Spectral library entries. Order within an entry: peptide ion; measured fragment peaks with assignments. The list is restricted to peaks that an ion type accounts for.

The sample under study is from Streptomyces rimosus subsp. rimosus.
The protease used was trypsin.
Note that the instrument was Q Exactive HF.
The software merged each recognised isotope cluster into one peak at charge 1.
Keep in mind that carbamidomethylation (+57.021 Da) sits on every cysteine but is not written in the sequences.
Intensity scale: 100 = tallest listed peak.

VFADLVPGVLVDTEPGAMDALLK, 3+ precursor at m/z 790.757
185.165 : 5 [internal LV-CO] | 213.161 : 6 [internal LV] | 219.150 : 13 [a2+] |
226.120 : 5 [internal PGA] | 229.119 : 4 [internal DL] | 247.145 : 10 [b2+] |
254.151 : 17 [internal VPG] | 260.198 : 4 [y2+] | 300.156 : 9 [internal ADL] |
328.188 : 6 [internal DLV] | 334.141 : 11 [internal FAD] | 367.236 : 15 [internal LVPG] |
399.226 : 8 [internal ADLV] | 433.211 : 9 [b4+] | 444.320 : 8 [y4+] |
447.225 : 8 [internal FADL] | 466.305 : 10 [internal PGVLV] | 472.187 : 10 [internal PGAMD] |
518.299 : 8 [a5+] | 543.223 : 5 [internal PGAMDA] | 546.296 : 21 [b5+] |
559.348 : 4 [y5+] | 581.332 : 16 [internal PGVLVD] | 645.364 : 14 [b6+] |
690.390 : 5 [y6+] | 761.426 : 4 [y7+] | 799.434 : 7 [b8+] |
818.453 : 11 [y8+] | 898.506 : 11 [b9+] | 915.500 : 100 [y9+] |
1011.596 : 4 [b10+] | 1044.545 : 5 [y10+] | 1145.587 : 6 [y11+] |
1242.605 : 4 [y12-H2O+] | 1260.618 : 15 [y12+] | 1359.683 : 5 [y13+]
Reliability: near certain

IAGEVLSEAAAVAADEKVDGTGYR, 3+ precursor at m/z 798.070
175.119 : 43 [y1+] | 185.129 : 36 [b2+] | 242.151 : 17 [b3+] |
258.107 : 27 [internal AGE] | 357.177 : 31 [internal AGEV] | 371.192 : 26 [b4+] |
553.274 : 40 [y5+] | 668.299 : 15 [y6+] | 726.371 : 22 [y14++] |
767.372 : 20 [y7+] | 905.425 : 24 [y18++] | 1024.503 : 39 [y9+] |
1139.527 : 18 [y10+] | 1210.567 : 44 [y11+] | 1281.610 : 100 [y12+] |
1380.673 : 55 [y13+] | 1451.715 : 33 [y14+] | 1522.728 : 18 [y15+] |
1922.950 : 43 [y19+]
Reliability: near certain

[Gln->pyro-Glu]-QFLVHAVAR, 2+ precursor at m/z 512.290
72.082 : 48 [V immonium] | 84.045 : 6 [a1+] | 86.097 : 91 [L/I immonium] |
101.072 : 6 [Q immonium] | 110.072 : 46 [H immonium] | 112.088 : 4 [R-NH3 immonium] |
120.081 : 32 [F immonium] | 143.118 : 5 [internal AV-CO] | 158.093 : 4 [y1-NH3+] |
171.113 : 4 [internal AV] | 175.120 : 24 [y1+] | 185.165 : 5 [internal LV-CO] |
209.104 : 6 [internal HA] | 209.140 : 2 [internal VH-CO] | 213.160 : 3 [internal LV] |
231.116 : 4 [a2+] | 237.136 : 3 [internal VH] | 246.157 : 6 [y2+] |
308.173 : 4 [internal VHA] | 326.699 : 7 [y6++] | 344.198 : 4 [a3+] |
345.226 : 10 [y3+] | 372.193 : 11 [b3+] | 379.208 : 2 [internal HAVA] |
416.263 : 37 [y4+] | 536.296 : 3 [y5-NH3+] | 553.323 : 100 [y5+] |
580.323 : 3 [a5+] | 608.321 : 6 [b5+] | 652.391 : 15 [y6+] |
679.358 : 3 [b6+] | 1023.583 : 20 [p+]
Reliability: near certain

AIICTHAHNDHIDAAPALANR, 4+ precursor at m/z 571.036
157.134 : 56 [a2+] | 158.093 : 5 [y1-NH3+] | 169.097 : 9 [internal AP] |
175.119 : 29 [y1+] | 185.129 : 20 [b2+] | 199.181 : 7 [internal II-CO] |
209.105 : 4 [internal HA] | 227.176 : 6 [internal II] | 251.150 : 5 [internal HI] |
274.124 : 4 [internal IC] | 289.162 : 4 [y2+] | 298.214 : 5 [b3+] |
360.199 : 22 [y3+] | 473.285 : 30 [y4+] | 544.323 : 28 [y5+] |
635.789 : 6 [b11++] | 641.374 : 100 [y6+] | 712.411 : 12 [y7+] |
783.451 : 18 [y8+] | 898.476 : 35 [y9+] | 1011.567 : 8 [y10+] |
1148.619 : 5 [y11+] | 1498.688 : 29 [b13+] | 1514.754 : 10 [y14+] |
1585.794 : 9 [y15+] | 1640.764 : 11 [b15+] | 1722.847 : 6 [y16+] |
1823.892 : 6 [y17+] | 2097.008 : 8 [y19+]
Reliability: near certain

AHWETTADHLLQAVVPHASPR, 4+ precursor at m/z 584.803
169.134 : 4 [internal VP-CO] | 171.113 : 3 [internal AV] | 175.119 : 12 [y1+] |
181.109 : 9 [a2+] | 197.129 : 4 [internal VP] | 209.104 : 40 [b2+] |
235.120 : 8 [internal PH] | 242.150 : 5 [internal LQ] | 251.151 : 5 [internal HL] |
272.173 : 9 [y2+] | 359.203 : 4 [y3+] | 395.186 : 8 [b3+] |
430.242 : 25 [y4+] | 567.301 : 16 [y5+] | 647.329 : 5 [y6-NH3+] |
664.353 : 100 [y6+] | 763.422 : 13 [y7+] | 862.497 : 6 [y8+] |
912.384 : 7 [b8+] | 933.528 : 10 [y9+] | 1049.446 : 14 [b9+] |
1162.537 : 11 [b10+] | 1275.613 : 9 [b11+] | 1403.677 : 24 [b12+] |
1474.711 : 21 [b13+]
Reliability: near certain